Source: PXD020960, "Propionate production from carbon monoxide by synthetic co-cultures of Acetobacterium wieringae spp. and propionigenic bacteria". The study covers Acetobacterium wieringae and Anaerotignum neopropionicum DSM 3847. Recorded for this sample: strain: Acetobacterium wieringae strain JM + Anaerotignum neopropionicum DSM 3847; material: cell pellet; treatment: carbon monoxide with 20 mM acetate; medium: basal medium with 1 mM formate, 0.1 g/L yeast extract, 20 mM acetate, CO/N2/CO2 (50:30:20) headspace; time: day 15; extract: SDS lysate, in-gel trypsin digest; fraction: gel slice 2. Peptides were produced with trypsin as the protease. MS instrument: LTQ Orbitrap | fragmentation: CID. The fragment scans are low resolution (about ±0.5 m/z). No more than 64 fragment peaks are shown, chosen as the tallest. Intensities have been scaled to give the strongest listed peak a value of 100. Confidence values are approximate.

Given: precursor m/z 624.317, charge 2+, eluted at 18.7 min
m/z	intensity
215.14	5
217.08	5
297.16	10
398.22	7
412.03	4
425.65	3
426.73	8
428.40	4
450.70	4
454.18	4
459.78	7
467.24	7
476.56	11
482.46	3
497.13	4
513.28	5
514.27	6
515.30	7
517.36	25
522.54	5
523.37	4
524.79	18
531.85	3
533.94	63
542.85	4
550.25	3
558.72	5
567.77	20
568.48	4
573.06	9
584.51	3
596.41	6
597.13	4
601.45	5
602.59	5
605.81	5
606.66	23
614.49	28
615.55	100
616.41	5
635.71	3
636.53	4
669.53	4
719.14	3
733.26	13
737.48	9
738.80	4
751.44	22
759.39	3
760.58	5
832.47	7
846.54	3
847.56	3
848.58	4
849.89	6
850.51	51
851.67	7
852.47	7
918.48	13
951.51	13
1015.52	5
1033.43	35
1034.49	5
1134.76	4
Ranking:
  LTDGKVHVTDY 99%
Mods: none; Explained intensity: 70%; Bond coverage: 9 of 10; Measured neutral mass: 1246.619 Da; Termini: one end was not made by the enzyme
Identified fragments: 215.14 (b2); 297.16 (y2); 398.22 (y3); 459.78 (y8²⁺); 476.56 (b9²⁺); 515.30 (b5); 517.36 (y9²⁺); 524.79 (b10-H2O²⁺); 533.94 (b10²⁺); 567.77 (y10²⁺); 596.41 (b6-H2O); 614.49 (b6); 615.55 (precursor-H2O²⁺); 733.26 (y6); 751.44 (b7); 832.47 (b8-H2O); 850.51 (b8); 851.67 (b8 isotope); 918.48 (y8); 951.51 (b9); 1015.52 (y9-H2O); 1033.43 (y9); 1034.49 (y9 isotope)